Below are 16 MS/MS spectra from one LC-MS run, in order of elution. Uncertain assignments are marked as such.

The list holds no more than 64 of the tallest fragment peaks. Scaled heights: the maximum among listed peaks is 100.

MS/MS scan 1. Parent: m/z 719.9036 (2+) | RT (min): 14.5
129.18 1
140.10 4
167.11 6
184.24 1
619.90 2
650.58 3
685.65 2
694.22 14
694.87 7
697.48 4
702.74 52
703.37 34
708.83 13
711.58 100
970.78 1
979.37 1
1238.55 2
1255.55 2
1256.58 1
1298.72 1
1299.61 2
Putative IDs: unassigned

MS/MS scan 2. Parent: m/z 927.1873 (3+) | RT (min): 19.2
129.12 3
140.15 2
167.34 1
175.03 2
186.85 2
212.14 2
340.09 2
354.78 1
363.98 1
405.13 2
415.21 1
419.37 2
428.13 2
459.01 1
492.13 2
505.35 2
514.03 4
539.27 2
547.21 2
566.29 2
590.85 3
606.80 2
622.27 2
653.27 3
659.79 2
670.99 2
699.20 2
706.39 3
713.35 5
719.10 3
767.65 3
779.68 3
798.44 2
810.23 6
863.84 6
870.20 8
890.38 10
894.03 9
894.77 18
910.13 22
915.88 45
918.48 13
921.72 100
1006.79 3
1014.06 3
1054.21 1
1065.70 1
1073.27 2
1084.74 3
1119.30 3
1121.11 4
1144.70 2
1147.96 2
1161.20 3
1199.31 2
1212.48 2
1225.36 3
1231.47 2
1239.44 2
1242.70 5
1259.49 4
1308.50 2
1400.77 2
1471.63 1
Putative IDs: unidentified

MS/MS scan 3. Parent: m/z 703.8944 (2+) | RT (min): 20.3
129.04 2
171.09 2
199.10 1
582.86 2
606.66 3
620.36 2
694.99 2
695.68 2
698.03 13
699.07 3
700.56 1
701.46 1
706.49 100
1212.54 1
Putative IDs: no confident match

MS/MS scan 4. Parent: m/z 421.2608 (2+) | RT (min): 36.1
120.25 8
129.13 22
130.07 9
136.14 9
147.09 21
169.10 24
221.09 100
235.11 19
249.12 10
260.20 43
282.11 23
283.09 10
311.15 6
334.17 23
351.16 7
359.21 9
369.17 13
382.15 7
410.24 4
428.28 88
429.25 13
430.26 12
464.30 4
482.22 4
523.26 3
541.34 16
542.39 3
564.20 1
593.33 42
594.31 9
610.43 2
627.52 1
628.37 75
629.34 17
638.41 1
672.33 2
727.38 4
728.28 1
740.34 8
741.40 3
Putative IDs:
* GGVSLPALK, probability 0.98
Bond coverage: 6 of 8
Fragment annotation:
* 147.09 = y1
* 260.20 = y2
* 428.28 = y4
* 541.34 = y5
* 628.37 = y6
* 727.38 = y7
* 129.13 = y1-H2O
* 410.24 = y4-H2O
* 523.26 = y5-H2O
* 610.43 = y6-H2O
* 429.25 = y4 isotope
* 542.39 = y5 isotope
* 629.34 = y6 isotope
* 728.28 = y7 isotope

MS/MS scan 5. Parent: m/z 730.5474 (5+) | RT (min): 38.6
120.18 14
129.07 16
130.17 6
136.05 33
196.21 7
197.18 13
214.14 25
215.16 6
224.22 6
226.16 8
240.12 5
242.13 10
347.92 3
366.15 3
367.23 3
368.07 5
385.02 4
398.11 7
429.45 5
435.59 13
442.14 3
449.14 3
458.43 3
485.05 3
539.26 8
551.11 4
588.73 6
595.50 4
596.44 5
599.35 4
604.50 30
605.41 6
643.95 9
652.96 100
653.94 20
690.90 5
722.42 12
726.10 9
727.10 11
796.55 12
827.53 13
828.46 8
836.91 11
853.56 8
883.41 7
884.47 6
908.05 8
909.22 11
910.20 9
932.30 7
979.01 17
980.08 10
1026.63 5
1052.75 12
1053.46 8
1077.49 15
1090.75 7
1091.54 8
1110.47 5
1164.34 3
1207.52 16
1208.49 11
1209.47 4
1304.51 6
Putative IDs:
* QLPQGDYVKKPGDGDSFYSDFPPGGSTNSASSSKK, probability 0.90
Bond coverage: 7 of 34
Protein match: Disintegrin and metalloproteinase domain-containing protein 22 (Adam22, Q9R1V6)
Fragment annotation:
* 347.92 = y7^2+
* 1053.46 = y11
* 1110.47 = y12
* 1207.52 = y13
* 604.50 = y13^2+
* 1304.51 = y14
* 652.96 = y14^2+
* 827.53 = y17^2+
* 242.13 = b2
* 129.07 = y1-H2O
* 224.22 = b2-H2O
* 883.41 = b8-H2O
* 214.14 = a2
* 909.22 = y9 or y18^2+
* 727.10 = p-H2O^5+
* 120.18 = immonium F
* 136.05 = immonium Y
* 1208.49 = y13 isotope

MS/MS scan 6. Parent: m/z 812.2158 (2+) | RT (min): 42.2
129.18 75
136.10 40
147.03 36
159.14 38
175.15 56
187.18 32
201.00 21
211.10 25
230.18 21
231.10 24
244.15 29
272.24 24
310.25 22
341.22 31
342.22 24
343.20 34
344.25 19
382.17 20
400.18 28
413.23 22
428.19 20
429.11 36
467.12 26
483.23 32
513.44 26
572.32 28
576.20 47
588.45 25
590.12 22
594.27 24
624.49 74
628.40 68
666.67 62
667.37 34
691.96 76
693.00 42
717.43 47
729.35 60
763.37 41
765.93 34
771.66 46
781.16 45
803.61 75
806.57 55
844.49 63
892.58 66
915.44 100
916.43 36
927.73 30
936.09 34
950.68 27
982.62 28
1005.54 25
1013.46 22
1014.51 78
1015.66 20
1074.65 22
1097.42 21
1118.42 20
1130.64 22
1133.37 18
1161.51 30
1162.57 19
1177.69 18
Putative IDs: no peptide assigned

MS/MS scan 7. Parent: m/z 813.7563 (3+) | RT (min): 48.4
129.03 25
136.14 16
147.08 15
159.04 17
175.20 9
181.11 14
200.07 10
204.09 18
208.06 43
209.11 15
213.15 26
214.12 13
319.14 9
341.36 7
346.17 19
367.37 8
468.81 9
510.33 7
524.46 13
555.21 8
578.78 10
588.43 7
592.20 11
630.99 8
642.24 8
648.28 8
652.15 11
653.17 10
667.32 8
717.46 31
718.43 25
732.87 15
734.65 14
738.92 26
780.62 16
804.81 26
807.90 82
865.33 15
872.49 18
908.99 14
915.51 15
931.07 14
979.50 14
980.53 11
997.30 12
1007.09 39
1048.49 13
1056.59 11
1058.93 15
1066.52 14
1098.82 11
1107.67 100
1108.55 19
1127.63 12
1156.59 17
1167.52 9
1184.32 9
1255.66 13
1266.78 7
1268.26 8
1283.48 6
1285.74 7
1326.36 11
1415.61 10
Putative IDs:
* QPPPSIRLPSAQTSNGTDFVAAGK, probability 0.99
Bond coverage: 12 of 23
Protein match: Protein PRRC2C (Prrc2c, Q3TLH4)
Fragment annotation:
* 147.08 = y1
* 204.09 = y2
* 346.17 = y4
* 592.20 = y6
* 865.33 = y9
* 979.50 = y10
* 1066.52 = y11
* 1167.52 = y12
* 648.28 = y13^2+
* 1058.93 = y21^2+
* 1107.67 = y22^2+
* 738.92 = y22^3+
* 1156.59 = y23^2+
* 129.03 = y1-H2O
* 1048.49 = y11-H2O
* 208.06 = b2-H2O
* 872.49 = b8-NH3
* 1056.59 = b10-NH3
* 1127.63 = b11-NH3
* 1255.66 = b12-NH3
* 915.51 = b18-H2O^2+
* 807.90 = p-H2O^3+
* 980.53 = y10 isotope

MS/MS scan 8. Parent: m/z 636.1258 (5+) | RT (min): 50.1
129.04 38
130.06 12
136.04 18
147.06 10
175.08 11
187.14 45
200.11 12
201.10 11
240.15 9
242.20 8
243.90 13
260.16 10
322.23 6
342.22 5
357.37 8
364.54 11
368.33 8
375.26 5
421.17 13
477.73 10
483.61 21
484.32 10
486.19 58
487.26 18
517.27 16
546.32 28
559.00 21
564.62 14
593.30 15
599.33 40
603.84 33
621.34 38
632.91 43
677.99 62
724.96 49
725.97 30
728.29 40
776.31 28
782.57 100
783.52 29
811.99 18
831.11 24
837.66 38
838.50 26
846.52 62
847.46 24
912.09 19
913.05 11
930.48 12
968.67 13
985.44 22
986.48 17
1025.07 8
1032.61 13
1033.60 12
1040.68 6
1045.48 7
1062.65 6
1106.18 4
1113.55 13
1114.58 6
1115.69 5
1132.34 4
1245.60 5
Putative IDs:
* SRDQRHPHNLTASGHGASSPEVAGLPAALSR, probability 0.90
Bond coverage: 9 of 30
Protein match: Next to BRCA1 gene 1 protein (Nbr1, Q91ZQ8)
Fragment annotation:
* 175.08 = y1
* 375.26 = y3
* 517.27 = y5
* 364.54 = y7^2+
* 477.73 = y10^2+
* 968.67 = y21^2+
* 1025.07 = y22^2+
* 322.23 = b5^2+
* 621.34 = b10^2+
* 912.09 = b17^2+
* 342.22 = b3-NH3
* 677.99 = y14^2+ or y22-H2O^3+
* 632.91 = p-H2O^5+

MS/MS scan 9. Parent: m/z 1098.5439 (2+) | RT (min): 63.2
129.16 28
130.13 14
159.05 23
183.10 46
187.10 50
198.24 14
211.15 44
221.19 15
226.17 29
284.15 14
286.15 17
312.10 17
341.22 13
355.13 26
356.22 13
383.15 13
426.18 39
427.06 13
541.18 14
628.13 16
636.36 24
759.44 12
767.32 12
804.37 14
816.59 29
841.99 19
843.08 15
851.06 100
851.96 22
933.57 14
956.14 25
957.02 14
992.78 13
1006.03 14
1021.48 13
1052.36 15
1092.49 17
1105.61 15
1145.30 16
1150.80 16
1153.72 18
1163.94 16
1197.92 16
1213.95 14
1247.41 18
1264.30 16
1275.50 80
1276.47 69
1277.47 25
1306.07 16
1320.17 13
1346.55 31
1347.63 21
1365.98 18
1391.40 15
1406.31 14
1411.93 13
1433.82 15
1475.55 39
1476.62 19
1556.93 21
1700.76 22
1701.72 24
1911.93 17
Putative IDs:
* SVVPLPQEAPESTTSTYSFR, probability 0.75
* other, probability 0.25
Fragment annotation:
* 1275.50 = y11
* 1346.55 = y12
* 1475.55 = y13
* 1700.76 = y15
* 851.06 = y15^2+
* 956.14 = y17^2+
* 187.10 = b2
* 286.15 = b3
* 383.15 = b4
* 841.99 = y15-H2O^2+
* 159.05 = a2
* 355.13 = a4
* 1276.47 = y11 isotope
* 1347.63 = y12 isotope
* 1476.62 = y13 isotope
* 1701.72 = y15 isotope

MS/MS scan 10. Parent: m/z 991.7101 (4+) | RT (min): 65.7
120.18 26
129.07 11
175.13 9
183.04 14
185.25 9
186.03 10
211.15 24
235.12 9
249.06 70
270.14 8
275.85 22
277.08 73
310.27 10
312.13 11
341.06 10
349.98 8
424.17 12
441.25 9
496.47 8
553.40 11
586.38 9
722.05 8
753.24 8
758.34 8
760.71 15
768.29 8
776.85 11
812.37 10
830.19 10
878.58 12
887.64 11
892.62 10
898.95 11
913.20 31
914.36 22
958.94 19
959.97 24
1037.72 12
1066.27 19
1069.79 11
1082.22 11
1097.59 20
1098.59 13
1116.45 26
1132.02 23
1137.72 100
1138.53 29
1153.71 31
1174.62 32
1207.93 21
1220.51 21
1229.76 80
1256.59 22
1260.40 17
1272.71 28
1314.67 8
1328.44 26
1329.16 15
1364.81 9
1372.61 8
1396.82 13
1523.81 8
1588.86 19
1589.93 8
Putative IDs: no reliable match

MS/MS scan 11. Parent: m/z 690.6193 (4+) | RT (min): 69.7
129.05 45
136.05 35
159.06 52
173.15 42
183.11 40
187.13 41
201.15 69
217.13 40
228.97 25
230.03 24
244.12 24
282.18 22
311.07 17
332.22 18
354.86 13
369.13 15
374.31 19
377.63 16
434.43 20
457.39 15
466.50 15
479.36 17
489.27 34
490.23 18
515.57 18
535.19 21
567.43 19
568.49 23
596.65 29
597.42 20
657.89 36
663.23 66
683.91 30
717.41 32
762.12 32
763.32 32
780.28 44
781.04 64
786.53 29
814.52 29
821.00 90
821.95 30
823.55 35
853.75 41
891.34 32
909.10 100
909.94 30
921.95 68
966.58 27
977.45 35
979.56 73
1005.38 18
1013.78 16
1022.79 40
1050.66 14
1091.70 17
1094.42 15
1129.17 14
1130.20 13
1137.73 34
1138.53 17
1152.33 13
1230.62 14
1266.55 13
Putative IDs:
* LSVSVTQLDPKEEELSLQDITMRK, probability 0.90
Bond coverage: 9 of 23
Protein match: Actin-binding protein WASF1 (Wasf1, Q8R5H6)
Fragment annotation:
* 434.43 = y3
* 535.19 = y4
* 891.34 = y7
* 1091.70 = y9
* 909.10 = y15^2+
* 966.58 = y16^2+
* 1137.73 = y19^2+
* 1230.62 = y21^2+
* 821.00 = y21^3+
* 201.15 = b2
* 129.05 = y1-H2O
* 183.11 = b2-H2O
* 282.18 = b3-H2O
* 369.13 = b4-H2O
* 173.15 = a2

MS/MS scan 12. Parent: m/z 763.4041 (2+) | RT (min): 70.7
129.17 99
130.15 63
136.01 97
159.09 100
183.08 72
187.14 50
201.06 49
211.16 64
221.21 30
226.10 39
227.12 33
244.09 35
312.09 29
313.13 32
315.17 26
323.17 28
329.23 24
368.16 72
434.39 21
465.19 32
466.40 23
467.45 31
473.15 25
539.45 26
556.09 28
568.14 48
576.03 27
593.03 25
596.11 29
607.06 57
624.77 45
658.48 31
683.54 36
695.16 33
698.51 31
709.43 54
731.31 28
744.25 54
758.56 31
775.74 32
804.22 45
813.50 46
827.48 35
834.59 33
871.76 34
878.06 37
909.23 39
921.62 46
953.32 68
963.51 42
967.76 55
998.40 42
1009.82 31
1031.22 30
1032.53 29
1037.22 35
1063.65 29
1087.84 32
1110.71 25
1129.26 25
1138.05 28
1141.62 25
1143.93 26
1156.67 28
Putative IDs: unassigned

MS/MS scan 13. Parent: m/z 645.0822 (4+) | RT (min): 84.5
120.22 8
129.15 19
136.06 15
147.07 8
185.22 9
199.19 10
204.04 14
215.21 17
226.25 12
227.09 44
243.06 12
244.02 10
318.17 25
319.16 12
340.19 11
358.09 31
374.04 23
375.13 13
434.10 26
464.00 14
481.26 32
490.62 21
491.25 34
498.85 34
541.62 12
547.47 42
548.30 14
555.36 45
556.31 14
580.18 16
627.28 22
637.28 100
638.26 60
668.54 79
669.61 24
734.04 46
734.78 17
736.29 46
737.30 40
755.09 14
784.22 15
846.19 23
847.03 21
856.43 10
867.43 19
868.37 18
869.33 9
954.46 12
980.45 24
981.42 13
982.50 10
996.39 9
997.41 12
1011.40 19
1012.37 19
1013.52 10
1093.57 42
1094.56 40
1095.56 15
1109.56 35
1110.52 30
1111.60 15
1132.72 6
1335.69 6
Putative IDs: unknown

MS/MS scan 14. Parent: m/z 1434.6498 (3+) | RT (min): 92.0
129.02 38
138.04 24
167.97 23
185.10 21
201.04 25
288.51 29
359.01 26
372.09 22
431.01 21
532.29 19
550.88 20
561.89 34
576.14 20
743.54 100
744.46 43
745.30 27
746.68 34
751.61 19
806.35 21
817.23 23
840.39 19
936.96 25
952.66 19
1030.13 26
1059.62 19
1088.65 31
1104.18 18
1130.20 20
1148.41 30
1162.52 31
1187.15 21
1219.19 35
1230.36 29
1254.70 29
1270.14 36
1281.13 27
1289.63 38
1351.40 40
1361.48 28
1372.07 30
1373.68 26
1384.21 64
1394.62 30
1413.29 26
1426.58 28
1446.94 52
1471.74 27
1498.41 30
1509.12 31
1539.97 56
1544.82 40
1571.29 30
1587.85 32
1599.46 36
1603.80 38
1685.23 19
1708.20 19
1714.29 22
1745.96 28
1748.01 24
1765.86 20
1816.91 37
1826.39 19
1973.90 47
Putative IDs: no reliable match

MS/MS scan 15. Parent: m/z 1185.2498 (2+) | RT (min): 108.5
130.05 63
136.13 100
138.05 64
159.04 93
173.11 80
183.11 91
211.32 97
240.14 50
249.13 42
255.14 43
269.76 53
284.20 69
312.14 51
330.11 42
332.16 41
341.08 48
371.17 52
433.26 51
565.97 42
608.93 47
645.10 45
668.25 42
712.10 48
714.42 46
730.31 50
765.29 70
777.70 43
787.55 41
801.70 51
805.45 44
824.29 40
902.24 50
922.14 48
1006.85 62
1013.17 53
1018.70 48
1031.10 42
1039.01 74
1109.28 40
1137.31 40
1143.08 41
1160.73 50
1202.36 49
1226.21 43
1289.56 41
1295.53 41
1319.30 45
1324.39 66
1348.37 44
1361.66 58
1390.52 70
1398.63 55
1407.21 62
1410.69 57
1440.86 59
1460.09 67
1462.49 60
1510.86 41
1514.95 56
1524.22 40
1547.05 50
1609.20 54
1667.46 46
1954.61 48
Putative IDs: not identified

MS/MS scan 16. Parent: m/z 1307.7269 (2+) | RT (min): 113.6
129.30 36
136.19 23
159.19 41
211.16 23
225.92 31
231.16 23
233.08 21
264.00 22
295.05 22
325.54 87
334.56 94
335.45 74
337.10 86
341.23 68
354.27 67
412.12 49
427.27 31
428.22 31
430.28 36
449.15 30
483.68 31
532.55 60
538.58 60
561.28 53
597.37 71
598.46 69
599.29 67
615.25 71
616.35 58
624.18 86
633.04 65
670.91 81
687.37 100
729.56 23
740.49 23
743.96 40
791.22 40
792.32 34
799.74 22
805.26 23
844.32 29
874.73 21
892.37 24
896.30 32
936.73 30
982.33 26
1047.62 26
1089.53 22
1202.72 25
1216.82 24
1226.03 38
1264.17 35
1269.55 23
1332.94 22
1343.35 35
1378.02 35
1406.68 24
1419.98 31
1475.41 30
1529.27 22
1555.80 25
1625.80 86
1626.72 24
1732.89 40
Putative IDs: unidentified

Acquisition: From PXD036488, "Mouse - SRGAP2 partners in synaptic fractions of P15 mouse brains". Sample species: Mus musculus. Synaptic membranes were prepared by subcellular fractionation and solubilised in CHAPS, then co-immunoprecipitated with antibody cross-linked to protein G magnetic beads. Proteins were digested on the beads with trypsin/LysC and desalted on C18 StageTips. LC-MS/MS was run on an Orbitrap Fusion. The sample: strain: Swiss; material: brain synaptic membrane fraction; time: postnatal day 15; extract: co-immunoprecipitation, on-bead tryptic digest. Peptides were produced with trypsin as the protease. Instrument and fragmentation method: Orbitrap Fusion, HCD. Fragment tolerance: 0.5 m/z.